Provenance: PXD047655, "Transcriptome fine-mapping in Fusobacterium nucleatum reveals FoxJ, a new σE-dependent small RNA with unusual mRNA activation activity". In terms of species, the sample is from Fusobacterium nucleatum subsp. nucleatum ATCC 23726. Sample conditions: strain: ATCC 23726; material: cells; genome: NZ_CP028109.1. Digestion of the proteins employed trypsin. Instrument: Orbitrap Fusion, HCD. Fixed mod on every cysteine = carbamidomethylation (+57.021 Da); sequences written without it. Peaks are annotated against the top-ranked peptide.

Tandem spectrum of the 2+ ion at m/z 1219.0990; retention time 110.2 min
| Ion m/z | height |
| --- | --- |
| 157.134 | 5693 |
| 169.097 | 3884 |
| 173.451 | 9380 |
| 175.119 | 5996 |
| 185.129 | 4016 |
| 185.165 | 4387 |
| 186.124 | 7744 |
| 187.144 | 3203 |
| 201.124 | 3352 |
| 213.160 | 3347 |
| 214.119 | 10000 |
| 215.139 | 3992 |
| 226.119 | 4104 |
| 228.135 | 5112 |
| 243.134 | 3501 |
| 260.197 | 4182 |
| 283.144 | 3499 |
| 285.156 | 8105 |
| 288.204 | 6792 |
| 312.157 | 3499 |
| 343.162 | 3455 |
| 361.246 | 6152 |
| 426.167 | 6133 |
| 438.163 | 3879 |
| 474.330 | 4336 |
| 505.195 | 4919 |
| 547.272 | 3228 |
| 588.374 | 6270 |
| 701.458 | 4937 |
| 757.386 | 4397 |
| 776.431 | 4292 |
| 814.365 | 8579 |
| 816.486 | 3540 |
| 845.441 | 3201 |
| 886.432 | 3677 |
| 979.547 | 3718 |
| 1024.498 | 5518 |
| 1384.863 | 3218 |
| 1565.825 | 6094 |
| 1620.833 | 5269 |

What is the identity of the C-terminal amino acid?
K, lysine.

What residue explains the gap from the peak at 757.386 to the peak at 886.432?
That is a gap of 129.046, so it matches glutamate (E) (residue mass 129.043).

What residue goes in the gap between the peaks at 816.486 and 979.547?
The residue matching the gap of 163.061 is tyrosine (Y), residue mass 163.063.

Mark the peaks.
260.197: y2; 361.246: y3; 474.330: y4; 588.374: y5; 701.458: y6; 816.486: y7; 979.547: y8; 185.129: b2; 757.386: b7; 886.432: b8; 157.134: a2; 343.162: IDN internal; 426.167: FDY internal

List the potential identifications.
AIDNNKTEFDYFYDINLTIK
Confidence in the match: firm, 99%

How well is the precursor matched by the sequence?
The m/z should be 1219.0997 in theory, so the error is -0.6 ppm.

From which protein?
Formate--tetrahydrofolate ligase (fhs, Q8RHF4), residues 414 to 433.

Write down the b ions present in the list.
b2, b7 and b8.

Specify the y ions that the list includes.
y2, y3, y4, y5, y6, y7 and y8.